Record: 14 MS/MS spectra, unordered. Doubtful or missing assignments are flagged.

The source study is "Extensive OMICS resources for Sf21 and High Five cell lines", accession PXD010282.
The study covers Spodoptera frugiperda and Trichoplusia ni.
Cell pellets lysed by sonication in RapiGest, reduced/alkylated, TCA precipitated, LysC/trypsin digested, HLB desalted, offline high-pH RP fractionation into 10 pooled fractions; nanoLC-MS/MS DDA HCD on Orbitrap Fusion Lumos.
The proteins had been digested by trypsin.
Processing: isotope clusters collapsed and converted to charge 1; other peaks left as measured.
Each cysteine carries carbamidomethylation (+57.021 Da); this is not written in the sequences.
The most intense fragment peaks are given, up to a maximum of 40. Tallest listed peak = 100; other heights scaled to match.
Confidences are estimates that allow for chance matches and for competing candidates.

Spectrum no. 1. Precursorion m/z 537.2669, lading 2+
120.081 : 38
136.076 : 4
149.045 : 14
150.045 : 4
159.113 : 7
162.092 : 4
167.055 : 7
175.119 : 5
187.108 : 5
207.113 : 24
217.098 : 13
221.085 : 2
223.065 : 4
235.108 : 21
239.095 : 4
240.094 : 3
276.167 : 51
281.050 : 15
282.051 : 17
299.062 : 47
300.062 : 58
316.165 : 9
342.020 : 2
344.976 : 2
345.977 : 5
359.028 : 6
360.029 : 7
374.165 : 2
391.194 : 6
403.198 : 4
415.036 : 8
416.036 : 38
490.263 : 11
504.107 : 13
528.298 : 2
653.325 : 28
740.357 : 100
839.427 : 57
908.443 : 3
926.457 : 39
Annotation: 740.357 is y6, 839.427 is y7, 276.167 is y2, 926.457 is y8, 120.081 is imm(F), 653.325 is y5, 207.113 is a2, 235.108 is b2, 217.098 is b2-H2O, 490.263 is y4, 316.165 is b3-H2O, 159.113 is SV-CO internal, 391.194 is y3, 187.108 is SV internal, 175.119 is y1, 403.198 is b4-H2O, 136.076 is imm(Y), 908.443 is y8-H2O, 374.165 is y3-NH3
Assignment: FSVSYVDTR
Confidence: secure, 99%

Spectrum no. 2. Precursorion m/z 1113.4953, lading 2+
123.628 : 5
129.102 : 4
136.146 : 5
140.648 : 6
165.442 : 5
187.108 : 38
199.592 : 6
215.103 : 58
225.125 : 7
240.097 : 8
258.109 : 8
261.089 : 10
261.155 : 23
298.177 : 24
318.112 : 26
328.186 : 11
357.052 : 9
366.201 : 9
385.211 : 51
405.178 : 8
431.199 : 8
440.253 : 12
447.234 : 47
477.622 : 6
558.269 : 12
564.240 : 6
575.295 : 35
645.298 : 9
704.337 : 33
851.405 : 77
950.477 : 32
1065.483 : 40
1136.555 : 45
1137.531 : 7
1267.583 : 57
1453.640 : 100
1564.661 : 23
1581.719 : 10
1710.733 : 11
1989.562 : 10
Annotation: 1453.640 is y12, 851.405 is y6, 215.103 is b2, 1267.583 is y10, 385.211 is b4, 447.234 is y3, 1136.555 is y9, 1065.483 is y8, 187.108 is a2, 575.295 is y4, 704.337 is y5, 950.477 is y7, 318.112 is GME internal, 1564.661 is y13-NH3, 261.155 is y2, 558.269 is y4-NH3, 1710.733 is y14, 328.186 is b3, 261.089 is ME internal, 1581.719 is y13, 645.298 is b6, 431.199 is LGME internal, 240.097 is EQ-H2O internal, 258.109 is EQ internal, 405.178 is FEQ internal, 129.102 is y1-H2O
Assignment: DVLGMEQGEMADVFEQWNK
Confidence: secure, 99%

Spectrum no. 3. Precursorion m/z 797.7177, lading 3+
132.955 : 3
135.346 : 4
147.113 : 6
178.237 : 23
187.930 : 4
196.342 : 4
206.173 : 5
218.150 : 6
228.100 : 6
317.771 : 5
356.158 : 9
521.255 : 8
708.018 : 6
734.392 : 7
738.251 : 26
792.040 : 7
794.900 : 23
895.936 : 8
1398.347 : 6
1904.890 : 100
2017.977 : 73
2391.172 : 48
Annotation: 1904.890 is y18, 2017.977 is y19, 794.900 is y15²⁺, 356.158 is b4-H2O, 895.936 is y17²⁺, 521.255 is y5, 792.040 is parent-NH3³⁺, 147.113 is y1, 218.150 is y2, 228.100 is b3-H2O
Assignment: SGTQLNSDSGKRPLNAEDSSEAK
Confidence: probable, 90%

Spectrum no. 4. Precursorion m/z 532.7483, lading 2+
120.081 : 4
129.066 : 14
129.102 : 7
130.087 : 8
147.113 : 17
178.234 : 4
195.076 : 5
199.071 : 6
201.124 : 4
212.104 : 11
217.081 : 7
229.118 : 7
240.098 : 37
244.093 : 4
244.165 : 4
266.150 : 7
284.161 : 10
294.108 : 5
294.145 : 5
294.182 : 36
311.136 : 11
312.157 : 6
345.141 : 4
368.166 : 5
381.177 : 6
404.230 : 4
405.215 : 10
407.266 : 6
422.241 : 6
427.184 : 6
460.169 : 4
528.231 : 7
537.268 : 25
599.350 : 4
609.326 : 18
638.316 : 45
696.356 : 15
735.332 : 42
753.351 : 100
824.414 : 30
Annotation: 638.316 is y5, 735.332 is y6-H2O, 294.182 is y2, 537.268 is y4, 147.113 is y1, 284.161 is a3, 405.215 is y3-NH3, 130.087 is y1-NH3, 229.118 is ID internal, 528.231 is b5, 129.102 is y1-H2O, 217.081 is DT internal, 312.157 is b3, 427.184 is b4, 199.071 is b2, 422.241 is y3, 294.145 is b3-H2O, 368.166 is y6-H2O²⁺, 460.169 is DTDQ internal, 120.081 is imm(F), 244.093 is DQ internal, 201.124 is SI internal, 345.141 is TDQ internal, 404.230 is y3-H2O
Assignment: [Gln->pyro-Glu]-QSIDTDQFK
Confidence: secure, 99%

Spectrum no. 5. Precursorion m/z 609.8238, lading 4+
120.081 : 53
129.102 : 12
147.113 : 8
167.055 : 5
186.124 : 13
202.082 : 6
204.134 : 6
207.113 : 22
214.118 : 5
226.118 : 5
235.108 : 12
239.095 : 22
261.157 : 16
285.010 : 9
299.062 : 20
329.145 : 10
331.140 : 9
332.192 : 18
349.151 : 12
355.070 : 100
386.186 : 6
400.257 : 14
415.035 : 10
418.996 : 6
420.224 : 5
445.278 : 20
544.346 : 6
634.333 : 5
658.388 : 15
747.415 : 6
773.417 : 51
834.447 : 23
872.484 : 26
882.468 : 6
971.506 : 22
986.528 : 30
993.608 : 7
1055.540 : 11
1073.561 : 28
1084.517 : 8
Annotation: 400.257 is y4, 186.124 is y2-H2O, 129.102 is y1-H2O, 147.113 is y1, 993.608 is y10, 204.134 is y2
Assignment: KPVNSGSTGENEDKPNLGVLPVGK
Confidence: uncertain, 60%

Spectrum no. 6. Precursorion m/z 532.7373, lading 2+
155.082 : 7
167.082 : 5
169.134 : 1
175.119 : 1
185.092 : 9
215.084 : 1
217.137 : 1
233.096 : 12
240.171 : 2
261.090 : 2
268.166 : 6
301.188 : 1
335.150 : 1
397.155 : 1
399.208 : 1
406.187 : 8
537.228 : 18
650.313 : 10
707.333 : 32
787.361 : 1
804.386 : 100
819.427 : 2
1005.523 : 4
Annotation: 804.386 is y7, 707.333 is y6, 537.228 is y4, 233.096 is a2, 650.313 is y5, 406.187 is y3, 155.082 is PG internal, 268.166 is PGL internal, 261.090 is b2, 175.119 is y1, 335.150 is y2, 399.208 is MPGL internal, 787.361 is y7-NH3, 397.155 is b4-H2O
Assignment: EMPGLMACR
Confidence: secure, 99%

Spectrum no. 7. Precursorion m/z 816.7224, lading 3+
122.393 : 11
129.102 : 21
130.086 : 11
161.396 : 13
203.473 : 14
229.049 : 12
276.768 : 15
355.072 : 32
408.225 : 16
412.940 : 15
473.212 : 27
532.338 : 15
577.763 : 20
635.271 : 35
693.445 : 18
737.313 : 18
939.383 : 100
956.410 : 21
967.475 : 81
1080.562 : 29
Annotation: 939.383 is b8, 967.475 is y8, 635.271 is b11²⁺, 1080.562 is y9, 473.212 is b4, 129.102 is y1-H2O, 577.763 is b10²⁺, 408.225 is y3, 130.086 is y1-NH3
Assignment: RSNDYTSDKSDVITLTDENFK
Confidence: probable, 90%

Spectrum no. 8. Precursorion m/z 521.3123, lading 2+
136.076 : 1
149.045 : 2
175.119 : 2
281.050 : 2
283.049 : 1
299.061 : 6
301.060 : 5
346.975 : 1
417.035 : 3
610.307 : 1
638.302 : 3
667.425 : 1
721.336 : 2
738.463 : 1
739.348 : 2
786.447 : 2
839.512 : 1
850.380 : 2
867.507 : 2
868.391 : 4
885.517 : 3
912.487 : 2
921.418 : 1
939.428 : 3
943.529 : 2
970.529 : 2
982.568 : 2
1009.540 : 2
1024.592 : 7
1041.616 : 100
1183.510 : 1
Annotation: 1041.616 is parent, 885.517 is y9, 175.119 is y1, 867.507 is b9, 786.447 is y8, 667.425 is b7, 839.512 is a9, 738.463 is b8
Assignment: RVAAVGLAER
Confidence: probable, 90%

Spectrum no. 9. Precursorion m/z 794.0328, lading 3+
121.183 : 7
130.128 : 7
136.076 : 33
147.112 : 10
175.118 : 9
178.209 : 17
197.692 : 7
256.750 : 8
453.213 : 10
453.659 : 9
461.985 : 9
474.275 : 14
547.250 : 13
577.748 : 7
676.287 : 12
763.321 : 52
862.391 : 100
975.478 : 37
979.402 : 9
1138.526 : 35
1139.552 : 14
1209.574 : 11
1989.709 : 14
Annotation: 862.391 is y7, 763.321 is y6, 975.478 is y8, 1138.526 is y9, 136.076 is imm(Y), 547.250 is y4, 676.287 is y5, 1209.574 is y10, 175.118 is y1
Assignment: EMQNIANNNAAAYIVSENEER
Confidence: probable, 90%

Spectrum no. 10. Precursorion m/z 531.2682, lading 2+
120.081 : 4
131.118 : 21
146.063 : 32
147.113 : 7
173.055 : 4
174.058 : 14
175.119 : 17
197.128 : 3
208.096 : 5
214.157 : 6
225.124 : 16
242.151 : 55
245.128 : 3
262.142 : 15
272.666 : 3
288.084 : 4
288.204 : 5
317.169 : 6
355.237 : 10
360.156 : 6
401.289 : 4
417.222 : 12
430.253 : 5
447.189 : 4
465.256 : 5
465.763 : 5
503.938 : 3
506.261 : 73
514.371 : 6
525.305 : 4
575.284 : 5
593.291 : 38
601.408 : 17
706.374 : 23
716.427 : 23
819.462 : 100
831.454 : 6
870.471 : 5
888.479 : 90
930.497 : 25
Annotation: 888.479 is y8, 146.063 is a1, 716.427 is y6, 175.119 is y1, 601.408 is y5, 174.058 is b1, 514.371 is y4, 831.454 is y7, 870.471 is y8-H2O, 288.204 is y2, 401.289 is y3, 288.084 is GDD internal
Assignment: [Acetyl]-MGDDSLILR
Confidence: secure, 99%

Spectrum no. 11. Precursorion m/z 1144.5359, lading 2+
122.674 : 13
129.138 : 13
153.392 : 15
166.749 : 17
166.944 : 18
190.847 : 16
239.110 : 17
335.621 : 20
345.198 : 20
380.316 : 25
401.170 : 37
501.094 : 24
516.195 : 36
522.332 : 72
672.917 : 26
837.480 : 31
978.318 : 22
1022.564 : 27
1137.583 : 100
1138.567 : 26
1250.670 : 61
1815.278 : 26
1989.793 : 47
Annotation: 1137.583 is y10, 522.332 is y4, 1250.670 is y11, 401.170 is PTSD internal, 516.195 is PTSDD internal, 837.480 is y7, 1022.564 is y9
Assignment: EVPTSDDM[Oxidation]FIDANSLDYLVK
Confidence: probable, 90%

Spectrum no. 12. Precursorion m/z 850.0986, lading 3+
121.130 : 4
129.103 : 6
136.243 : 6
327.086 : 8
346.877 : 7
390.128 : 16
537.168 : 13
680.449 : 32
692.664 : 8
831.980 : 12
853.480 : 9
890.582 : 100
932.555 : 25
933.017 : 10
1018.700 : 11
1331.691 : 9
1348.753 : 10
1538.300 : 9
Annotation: 890.582 is y8, 680.449 is y6, 390.128 is b3-H2O, 537.168 is b4-H2O, 831.980 is y15²⁺
Assignment: EYDM[Oxidation]MSLTNVQSDKPIPPVVIR
Confidence: uncertain, 55%

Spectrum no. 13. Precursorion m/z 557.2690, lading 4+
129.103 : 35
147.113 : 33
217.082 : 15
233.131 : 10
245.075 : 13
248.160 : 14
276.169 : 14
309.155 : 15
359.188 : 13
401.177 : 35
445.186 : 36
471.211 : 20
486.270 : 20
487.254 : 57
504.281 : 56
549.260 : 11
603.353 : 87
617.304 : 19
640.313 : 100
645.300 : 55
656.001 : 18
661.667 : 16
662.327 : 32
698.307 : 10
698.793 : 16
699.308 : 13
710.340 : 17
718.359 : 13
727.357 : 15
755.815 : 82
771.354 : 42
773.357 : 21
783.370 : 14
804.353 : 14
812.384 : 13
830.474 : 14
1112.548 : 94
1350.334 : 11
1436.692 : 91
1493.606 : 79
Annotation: 1436.692 is y12-NH3, 603.353 is y5, 755.815 is b12²⁺, 1493.606 is b12-NH3, 487.254 is y4-NH3, 504.281 is y4, 645.300 is b5, 401.177 is b3, 129.103 is y1-H2O, 147.113 is y1, 773.357 is b6, 486.270 is y4-H2O, 617.304 is a5, 698.793 is b11²⁺, 217.082 is a2, 727.357 is y12²⁺, 830.474 is y7, 248.160 is y2, 718.359 is y12-H2O²⁺, 359.188 is y3-NH3, 245.075 is b2
Assignment: DERPFQQDDHQNIVQQTK
Confidence: secure, 99%

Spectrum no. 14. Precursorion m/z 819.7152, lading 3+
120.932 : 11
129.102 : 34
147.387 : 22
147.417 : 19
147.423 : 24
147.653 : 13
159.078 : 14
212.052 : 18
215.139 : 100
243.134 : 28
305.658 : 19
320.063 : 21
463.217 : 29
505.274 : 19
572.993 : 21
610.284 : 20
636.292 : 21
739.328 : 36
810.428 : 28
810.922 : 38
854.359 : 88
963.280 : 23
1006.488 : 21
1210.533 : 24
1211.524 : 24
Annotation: 215.139 is a2, 854.359 is y7, 739.328 is y6, 129.102 is y1-H2O, 463.217 is y4, 243.134 is b2, 1210.533 is y10, 610.284 is y5
Assignment: EILDKYDLEQENLDEFDNSK
Confidence: probable, 90%